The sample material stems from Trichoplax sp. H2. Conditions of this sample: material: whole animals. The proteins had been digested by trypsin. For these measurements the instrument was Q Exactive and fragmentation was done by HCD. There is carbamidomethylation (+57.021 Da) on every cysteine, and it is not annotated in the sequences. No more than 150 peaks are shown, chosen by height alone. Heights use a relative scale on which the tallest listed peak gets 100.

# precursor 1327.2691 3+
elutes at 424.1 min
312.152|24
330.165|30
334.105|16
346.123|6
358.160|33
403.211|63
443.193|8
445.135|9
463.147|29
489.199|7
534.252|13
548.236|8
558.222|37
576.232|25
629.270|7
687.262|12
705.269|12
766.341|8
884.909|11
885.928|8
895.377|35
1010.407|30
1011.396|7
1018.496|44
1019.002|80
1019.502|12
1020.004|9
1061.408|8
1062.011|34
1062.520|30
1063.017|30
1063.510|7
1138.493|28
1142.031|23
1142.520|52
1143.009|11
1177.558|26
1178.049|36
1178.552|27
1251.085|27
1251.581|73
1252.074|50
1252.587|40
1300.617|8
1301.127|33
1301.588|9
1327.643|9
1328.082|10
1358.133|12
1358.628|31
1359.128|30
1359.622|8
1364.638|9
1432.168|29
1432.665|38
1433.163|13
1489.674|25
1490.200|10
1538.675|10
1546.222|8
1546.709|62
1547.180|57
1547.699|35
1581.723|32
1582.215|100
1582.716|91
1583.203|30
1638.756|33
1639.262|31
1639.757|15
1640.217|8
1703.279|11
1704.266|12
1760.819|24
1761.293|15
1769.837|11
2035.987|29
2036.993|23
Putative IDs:
1. LESMDEIANDFDVFACSPGLGAFELLKDETMMPMR [firm]
Molecular formula: C172H267N41O57S5
Precursor mass error: -0.1 ppm
Cleavages seen: 20 of 34
Residues the ladder does not order: L1-S3, M4-D5, N9-F11, P18-L20, G21-L25, T30-M31, P33-R35
Fragment ions:
312.152  b3-H2O
330.165  b3
334.105  internal-SMD
346.123  internal-DET
358.160  internal-DEI
403.211  y3
443.193  b4-H2O
463.147  internal-ESMD
489.199  internal-MDEI
534.252  y4
548.236  a5
558.222  b5-H2O
576.232  b5
687.262  b6-H2O
705.269  b6
766.341  y6
884.909  y15²⁺
895.377  y7
1010.407  y8
1018.496  y18²⁺
1019.002  y18²⁺ iso1
1019.502  y18²⁺ iso2
1020.004  y18²⁺ iso3
1062.011  y19²⁺
1062.520  y19²⁺ iso1
1063.017  y19²⁺ iso2
1063.510  y19²⁺ iso3
1138.493  y9
1142.031  y20²⁺
1177.558  y21²⁺
1251.085  y22²⁺
1251.581  y10
1252.587  y10 iso1
1300.617  y23²⁺
1358.133  y24²⁺
1358.628  y24²⁺ iso1
1359.128  y24²⁺ iso2
1359.622  y24²⁺ iso3
1546.222  y27²⁺
1581.723  y28²⁺
1582.215  y28²⁺ iso1
1582.716  y28²⁺ iso2
2035.987  y18
2036.993  y18 iso1